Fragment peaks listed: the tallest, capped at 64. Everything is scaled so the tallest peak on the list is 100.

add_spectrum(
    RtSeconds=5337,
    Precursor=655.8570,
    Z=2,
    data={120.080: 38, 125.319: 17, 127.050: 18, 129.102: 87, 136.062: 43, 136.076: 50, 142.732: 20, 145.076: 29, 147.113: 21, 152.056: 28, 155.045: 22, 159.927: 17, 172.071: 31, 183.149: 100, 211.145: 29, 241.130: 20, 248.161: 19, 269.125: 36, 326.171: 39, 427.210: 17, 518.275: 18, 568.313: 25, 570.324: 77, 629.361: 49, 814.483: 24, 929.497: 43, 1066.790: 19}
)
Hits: {"GNPIDGKGPINTK": "fair", "GNPIDGKGPLNTK": "speculative"}
Neutral mass: 1309.699 Da
Fragment assignments, assuming the first: y_1-H2O at 129.102 | y_1 at 147.113 | b_2-NH3 at 155.045 | b_2 at 172.071 | a_3 at 241.130 | y_2 at 248.161 | b_3 at 269.125 | int. PID at 326.171 | int. PIDGKG at 568.313 | y_11^2+ at 570.324 | y_6 at 629.361 | y_8 at 814.483 | y_9 at 929.497

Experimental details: Experimental condition: strain: CEA10; material: resting conidia. Enzymatic digestion was performed using trypsin. Instrument for these spectra: Q Exactive.